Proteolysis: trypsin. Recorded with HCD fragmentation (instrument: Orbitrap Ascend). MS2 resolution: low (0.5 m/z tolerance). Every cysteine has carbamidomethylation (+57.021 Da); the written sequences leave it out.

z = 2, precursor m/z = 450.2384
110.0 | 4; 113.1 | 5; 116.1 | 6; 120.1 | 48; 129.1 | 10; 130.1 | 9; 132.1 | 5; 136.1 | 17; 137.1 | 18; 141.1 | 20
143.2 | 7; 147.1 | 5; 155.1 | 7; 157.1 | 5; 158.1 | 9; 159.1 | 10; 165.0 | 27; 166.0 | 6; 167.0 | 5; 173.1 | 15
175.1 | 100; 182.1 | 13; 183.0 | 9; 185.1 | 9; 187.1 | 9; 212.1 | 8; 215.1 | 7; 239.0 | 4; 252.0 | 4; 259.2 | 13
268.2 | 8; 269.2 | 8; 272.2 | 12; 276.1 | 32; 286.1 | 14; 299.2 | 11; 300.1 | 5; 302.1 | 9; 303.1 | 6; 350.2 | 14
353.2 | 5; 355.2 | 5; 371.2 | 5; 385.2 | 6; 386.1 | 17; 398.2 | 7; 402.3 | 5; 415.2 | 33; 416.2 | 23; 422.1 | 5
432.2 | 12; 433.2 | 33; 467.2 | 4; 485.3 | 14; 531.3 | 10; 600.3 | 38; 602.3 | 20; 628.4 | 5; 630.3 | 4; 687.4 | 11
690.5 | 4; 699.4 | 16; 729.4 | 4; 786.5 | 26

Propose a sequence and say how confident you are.
IWDVSSGK[Label:13C(6)15N(2)]
Reliability: 99%

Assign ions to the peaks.
155.1: y1, 212.1: y2, 299.2: y3, 386.1: y4, 485.3: y5, 600.3: y6, 786.5: y7, 415.2: b3, 137.1: y1-H2O, 467.2: y5-H2O, 272.2: a2, 159.1: imm. W